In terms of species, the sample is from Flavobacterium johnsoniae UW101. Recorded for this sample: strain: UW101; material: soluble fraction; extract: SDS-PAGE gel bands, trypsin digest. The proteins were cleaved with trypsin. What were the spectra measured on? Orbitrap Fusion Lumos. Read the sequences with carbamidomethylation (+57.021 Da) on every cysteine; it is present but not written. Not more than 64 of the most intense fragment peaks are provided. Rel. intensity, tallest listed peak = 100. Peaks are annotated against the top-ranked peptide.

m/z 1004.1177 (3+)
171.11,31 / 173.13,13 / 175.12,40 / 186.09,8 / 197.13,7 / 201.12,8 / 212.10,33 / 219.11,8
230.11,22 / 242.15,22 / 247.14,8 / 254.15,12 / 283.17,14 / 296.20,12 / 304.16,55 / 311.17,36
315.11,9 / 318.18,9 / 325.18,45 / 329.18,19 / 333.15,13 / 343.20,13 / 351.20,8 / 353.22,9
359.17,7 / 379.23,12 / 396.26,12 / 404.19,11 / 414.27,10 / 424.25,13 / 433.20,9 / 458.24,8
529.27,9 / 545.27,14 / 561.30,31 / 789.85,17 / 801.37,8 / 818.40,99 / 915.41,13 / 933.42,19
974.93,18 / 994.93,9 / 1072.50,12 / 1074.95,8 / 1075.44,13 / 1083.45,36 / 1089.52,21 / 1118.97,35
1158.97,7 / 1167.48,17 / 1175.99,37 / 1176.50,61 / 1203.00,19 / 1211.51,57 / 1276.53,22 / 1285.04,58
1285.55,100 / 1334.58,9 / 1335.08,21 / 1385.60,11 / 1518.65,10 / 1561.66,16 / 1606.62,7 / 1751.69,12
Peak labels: y1 = 175.12, y2 = 304.16, y3 = 433.20, y4 = 561.30, y7 = 818.40, y8 = 933.42, y9 = 1089.52, y9++ = 545.27, y13++ = 789.85, y16++ = 974.93, y18++ = 1083.45, y19++ = 1118.97, y20++ = 1175.99, y21++ = 1211.51, y22++ = 1285.04, y23++ = 1334.58, b2 = 171.11, b3 = 242.15, b4 = 343.20, y7-NH3 = 801.37, y8-H2O = 915.41, y9-NH3 = 1072.50, y13-NH3 = 1561.66, y17-NH3++ = 994.93, y18-NH3++ = 1074.95, y20-NH3++ = 1167.48, y21-NH3++ = 1203.00, y22-NH3++ = 1276.53, b4-H2O = 325.18, b5-H2O = 424.25, internal TV-CO = 173.13, internal AN = 186.09, internal TV = 201.12, internal GAT-H2O = 212.10, internal FA = 219.11, internal GAT = 230.11, internal VF = 247.14, internal AEK-H2O = 311.17, internal CGP = 315.11, internal VFA = 318.18, internal AEK = 329.18, internal FAN = 333.15, internal FANA = 404.19, y18-NH3++ isotope = 1075.44, y20++ isotope = 1176.50, y22++ isotope = 1285.55, y23++ isotope = 1335.08
Best hit: IGATVFANACGPCIGMWDRDGAEKEER [99%]
Modifications: only the fixed ones; Monoisotopic mass: 3009.3531 Da; Precursor neutral mass: 3009.331 Da; Order not fixed by the main ion series: I1-G2, C10-G11, P12-I14, G15-D18, G21-E23